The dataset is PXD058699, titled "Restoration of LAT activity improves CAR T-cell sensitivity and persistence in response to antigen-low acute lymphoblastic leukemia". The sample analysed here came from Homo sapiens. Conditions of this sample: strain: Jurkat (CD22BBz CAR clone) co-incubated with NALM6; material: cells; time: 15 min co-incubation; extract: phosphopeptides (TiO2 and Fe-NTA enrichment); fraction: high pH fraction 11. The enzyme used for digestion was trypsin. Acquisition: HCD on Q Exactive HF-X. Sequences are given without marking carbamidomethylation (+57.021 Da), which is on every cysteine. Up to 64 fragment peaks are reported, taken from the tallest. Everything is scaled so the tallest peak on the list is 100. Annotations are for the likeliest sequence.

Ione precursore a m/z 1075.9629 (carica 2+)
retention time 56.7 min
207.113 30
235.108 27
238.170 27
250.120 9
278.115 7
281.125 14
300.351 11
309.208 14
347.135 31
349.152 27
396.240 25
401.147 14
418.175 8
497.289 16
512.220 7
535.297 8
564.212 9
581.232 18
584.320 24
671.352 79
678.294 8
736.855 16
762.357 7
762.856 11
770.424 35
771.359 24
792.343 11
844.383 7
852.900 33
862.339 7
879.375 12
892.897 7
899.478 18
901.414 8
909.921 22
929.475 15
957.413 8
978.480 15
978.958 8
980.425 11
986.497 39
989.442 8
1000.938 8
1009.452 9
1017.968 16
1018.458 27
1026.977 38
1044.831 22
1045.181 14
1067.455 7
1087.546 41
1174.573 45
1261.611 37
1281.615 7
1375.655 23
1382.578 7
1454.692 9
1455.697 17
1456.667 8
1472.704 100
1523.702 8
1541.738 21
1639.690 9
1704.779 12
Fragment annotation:
y2	238.170
y3	309.208
y4	396.240
y5	497.289
y6	584.320
y7	671.352
y8	770.424
y10	986.497
y11	1087.546
y12	1174.573
y13	1261.611
y14	1375.655
y15	1472.704
y15^2+	736.855
y16	1639.690
b2	235.108
b3	349.152
b4	512.220
y15-H2O	1454.692
y16-H3PO4	1541.738
y16-H3PO4^2+	771.359
y17-H3PO4	1704.779
y17-H3PO4^2+	852.900
y18-H3PO4^2+	909.921
b5-H3PO4	581.232
b6-H3PO4	678.294
b8-H3PO4	879.375
b13-H3PO4	1382.578
a2	207.113
parent-H3PO4^2+	1026.977
parent-NH3^2+	1067.455
NY-CO internal	250.120
NY internal	278.115
Proposed peptide: SFNYS[Phospho]PNSSTSEVSSTSASK[Label:2H(4)] (0.99)
Chemical formula: C85H128[2H]4N23O40P
Theoretical neutral mass: 2149.8991 Da
Intensity explained: 69%
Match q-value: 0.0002
Measured neutral mass: 2149.911 Da